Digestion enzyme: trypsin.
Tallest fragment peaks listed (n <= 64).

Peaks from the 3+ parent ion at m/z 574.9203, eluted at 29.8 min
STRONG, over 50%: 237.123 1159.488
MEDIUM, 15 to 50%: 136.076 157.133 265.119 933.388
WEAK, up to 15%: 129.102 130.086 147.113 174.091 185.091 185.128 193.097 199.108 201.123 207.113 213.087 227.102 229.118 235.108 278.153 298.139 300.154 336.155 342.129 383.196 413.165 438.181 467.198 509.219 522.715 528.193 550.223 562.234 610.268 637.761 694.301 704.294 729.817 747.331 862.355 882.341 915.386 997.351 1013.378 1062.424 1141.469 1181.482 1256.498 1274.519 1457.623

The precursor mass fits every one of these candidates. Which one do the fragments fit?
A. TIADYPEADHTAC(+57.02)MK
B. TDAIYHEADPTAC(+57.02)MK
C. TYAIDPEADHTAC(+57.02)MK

It is C, TYAIDPEADHTAC(+57.02)MK.

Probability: 0.99
Labelled peaks: 129.102 -> y1-H2O, 130.086 -> y1-NH3, 136.076 -> immonium Y, 147.113 -> y1, 157.133 -> int(AI-CO), 185.091 -> int(DP-CO), 185.128 -> int(AI), 199.108 -> int(PE-CO), 201.123 -> int(ID-CO), 207.113 -> int(YA-CO), 213.087 -> int(DP), 227.102 -> int(PE), 229.118 -> int(ID), 235.108 -> int(YA), 237.123 -> a2, 265.119 -> b2, 278.153 -> y2, 298.139 -> int(PEA), 300.154 -> int(AID), 336.155 -> b3, 342.129 -> int(DPE), 413.165 -> int(DPEA), 438.181 -> y3, 467.198 -> y8 2+, 509.219 -> y4, 522.715 -> y9-H2O 2+, 550.223 -> int(PEADH), 610.268 -> y5, 637.761 -> y11 2+, 694.301 -> y12 2+, 729.817 -> y13 2+, 747.331 -> y6, 862.355 -> y7, 915.386 -> y8-H2O, 933.388 -> y8, 1062.424 -> y9, 1141.469 -> y10-H2O, 1159.488 -> y10, 1256.498 -> y11-H2O, 1274.519 -> y11